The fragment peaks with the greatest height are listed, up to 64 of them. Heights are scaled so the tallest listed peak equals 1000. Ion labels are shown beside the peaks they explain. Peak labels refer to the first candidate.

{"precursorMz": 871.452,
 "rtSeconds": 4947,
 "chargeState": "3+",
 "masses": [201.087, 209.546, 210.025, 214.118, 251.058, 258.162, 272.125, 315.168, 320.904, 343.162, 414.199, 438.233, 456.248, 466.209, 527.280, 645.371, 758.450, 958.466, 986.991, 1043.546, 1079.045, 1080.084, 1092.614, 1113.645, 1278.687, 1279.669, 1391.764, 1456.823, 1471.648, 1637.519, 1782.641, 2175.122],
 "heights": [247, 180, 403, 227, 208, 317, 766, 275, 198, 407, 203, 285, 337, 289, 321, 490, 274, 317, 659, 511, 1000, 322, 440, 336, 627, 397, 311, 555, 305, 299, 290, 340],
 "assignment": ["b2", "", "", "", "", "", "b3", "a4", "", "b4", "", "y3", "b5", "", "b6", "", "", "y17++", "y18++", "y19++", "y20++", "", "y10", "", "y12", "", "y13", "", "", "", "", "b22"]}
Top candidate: AEAAIAIGFDDFIADALRGTGVYQK
Chance of being right: 0.90
Elemental formula: C118H182N30O37
Theoretical neutral mass: 2611.3282 Da
Bond coverage: 11 of 24
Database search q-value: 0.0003
Protein match: Guanosine deaminase (GSDA, Q94BU8)
Residues: 131-155
Protein's organism: Arabidopsis thaliana
Observed mass: 2611.334 Da
Order not shown by the fragments: A1-E2, F9-F12, A14-D15, A16-V22, Y23-K25

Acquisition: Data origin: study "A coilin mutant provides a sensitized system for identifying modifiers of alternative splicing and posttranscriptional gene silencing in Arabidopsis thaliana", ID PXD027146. Species sampled: Arabidopsis thaliana. Conditions of this sample: strain: Col-0; material: seedlings; time: 2 weeks old. Cleavage enzyme: trypsin. Mass spectrometer Q Exactive, fragmentation HCD.